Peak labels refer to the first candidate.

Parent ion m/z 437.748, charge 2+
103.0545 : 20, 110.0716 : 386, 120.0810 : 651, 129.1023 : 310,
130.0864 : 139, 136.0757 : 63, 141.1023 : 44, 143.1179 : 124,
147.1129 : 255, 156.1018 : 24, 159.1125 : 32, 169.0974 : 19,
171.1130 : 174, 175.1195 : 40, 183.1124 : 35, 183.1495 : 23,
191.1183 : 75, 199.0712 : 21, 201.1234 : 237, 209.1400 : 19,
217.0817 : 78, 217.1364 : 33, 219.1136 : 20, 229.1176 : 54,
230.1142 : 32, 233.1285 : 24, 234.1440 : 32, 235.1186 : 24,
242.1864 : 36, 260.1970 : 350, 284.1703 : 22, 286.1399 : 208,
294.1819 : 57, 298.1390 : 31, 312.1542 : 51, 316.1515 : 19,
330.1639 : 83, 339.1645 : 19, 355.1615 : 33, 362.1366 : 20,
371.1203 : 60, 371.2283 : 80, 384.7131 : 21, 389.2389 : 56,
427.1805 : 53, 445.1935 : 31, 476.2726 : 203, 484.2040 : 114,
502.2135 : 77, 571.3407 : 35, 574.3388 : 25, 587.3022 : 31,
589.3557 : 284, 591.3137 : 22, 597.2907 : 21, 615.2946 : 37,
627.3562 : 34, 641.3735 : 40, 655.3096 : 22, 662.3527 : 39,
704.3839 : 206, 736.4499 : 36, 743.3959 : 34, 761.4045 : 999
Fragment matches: y1 +K at 147.1129 | y2 +L at 260.1970 | y3 +E at 389.2389 | y4 +S at 476.2726 | y5 +L at 589.3557 | y6 +D at 704.3839 | y7 +G at 761.4045 | b2 +IG at 171.1130 | b3 +D at 286.1399 | b6 +LSE at 615.2946 | y1-H2O at 129.1023 | y1-NH3 at 130.0864 | y2-H2O at 242.1864 | y3-H2O at 371.2283 | y5-H2O at 571.3407 | y7-H2O at 743.3959 | b6-H2O at 597.2907 | a2 at 143.1179 | a6 at 587.3022 | int LS-H2O at 183.1124 | int SE-H2O at 199.0712 | int LS at 201.1234 | int SE at 217.0817 | int DL at 229.1176 | int DLS-H2O at 298.1390 | int LSE-H2O at 312.1542 | int DLS at 316.1515 | int LSE at 330.1639 | int DLSE at 445.1935
Proposed sequence: IGDLSELK - almost certain
Theoretical neutral mass: 873.4807 Da
Matched intensity: 65%
Backbone bonds with an ion: 7 of 7
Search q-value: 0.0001
Source protein: 4-hydroxy-3-methylbut-2-enyl diphosphate reductase (ispH, P54473)
Protein's organism: Bacillus subtilis
Measured neutral mass: 873.481 Da
Order not shown by the fragments: none

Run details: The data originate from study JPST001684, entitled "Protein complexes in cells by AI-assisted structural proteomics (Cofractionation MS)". This one is from Bacillus subtilis subsp. subtilis str. 168. Conditions of this sample: strain: 168. Proteolytic enzyme: trypsin. The measurements were made on Q Exactive.